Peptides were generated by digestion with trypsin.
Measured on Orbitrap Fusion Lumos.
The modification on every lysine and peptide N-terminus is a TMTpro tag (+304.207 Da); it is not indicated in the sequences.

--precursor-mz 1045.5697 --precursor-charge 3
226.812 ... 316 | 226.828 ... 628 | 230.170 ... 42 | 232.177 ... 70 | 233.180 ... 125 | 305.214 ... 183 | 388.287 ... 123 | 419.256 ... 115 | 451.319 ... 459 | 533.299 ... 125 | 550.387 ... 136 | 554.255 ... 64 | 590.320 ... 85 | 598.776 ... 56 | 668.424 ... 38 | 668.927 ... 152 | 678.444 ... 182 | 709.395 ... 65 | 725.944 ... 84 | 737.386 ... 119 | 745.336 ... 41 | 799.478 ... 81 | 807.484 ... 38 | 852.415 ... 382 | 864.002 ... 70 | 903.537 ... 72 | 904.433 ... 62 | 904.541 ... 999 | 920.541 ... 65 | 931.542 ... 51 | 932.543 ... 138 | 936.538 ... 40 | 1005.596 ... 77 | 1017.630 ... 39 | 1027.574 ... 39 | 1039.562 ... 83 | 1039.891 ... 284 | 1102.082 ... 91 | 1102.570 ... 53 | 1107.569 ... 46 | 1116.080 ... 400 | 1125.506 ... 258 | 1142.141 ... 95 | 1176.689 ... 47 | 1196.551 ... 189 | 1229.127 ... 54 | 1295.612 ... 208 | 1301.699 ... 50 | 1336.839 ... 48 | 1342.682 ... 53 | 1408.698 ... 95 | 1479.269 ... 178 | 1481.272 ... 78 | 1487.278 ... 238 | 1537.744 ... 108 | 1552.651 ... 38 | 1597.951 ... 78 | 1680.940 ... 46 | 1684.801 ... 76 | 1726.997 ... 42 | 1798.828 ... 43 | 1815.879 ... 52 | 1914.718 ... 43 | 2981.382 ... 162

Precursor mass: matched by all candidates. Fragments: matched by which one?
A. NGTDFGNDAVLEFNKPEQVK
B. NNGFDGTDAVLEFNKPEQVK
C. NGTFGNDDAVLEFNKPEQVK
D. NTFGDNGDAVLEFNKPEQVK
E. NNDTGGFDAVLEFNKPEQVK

B (NNGFDGTDAVLEFNKPEQVK). Compare the matched b and y ions: 25 for A, 30 for B, 25 for C, 25 for D and 27 for E.

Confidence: 99%
Fragment annotation: {"305.214": "tag ion", "419.256": "b1", "451.319": "y1", "533.299": "b2", "550.387": "y2", "590.320": "b3", "668.927": "y6^2+", "678.444": "y3", "709.395": "a4", "725.944": "y7^2+", "737.386": "b4", "799.478": "y8^2+", "807.484": "y4", "852.415": "b5", "864.002": "y9^2+", "904.541": "y5", "920.541": "y10^2+", "1005.596": "y12^2+", "1039.562": "p-18^3+", "1039.891": "p-17^3+", "1107.569": "b15-17^2+", "1116.080": "b15^2+", "1125.506": "b8", "1142.141": "y15^2+", "1196.551": "b9", "1229.127": "b17^2+", "1295.612": "b10", "1301.699": "y18^2+", "1336.839": "y6", "1342.682": "b19^2+", "1408.698": "b11", "1537.744": "b12", "1597.951": "y8", "1684.801": "b13", "1726.997": "y9"}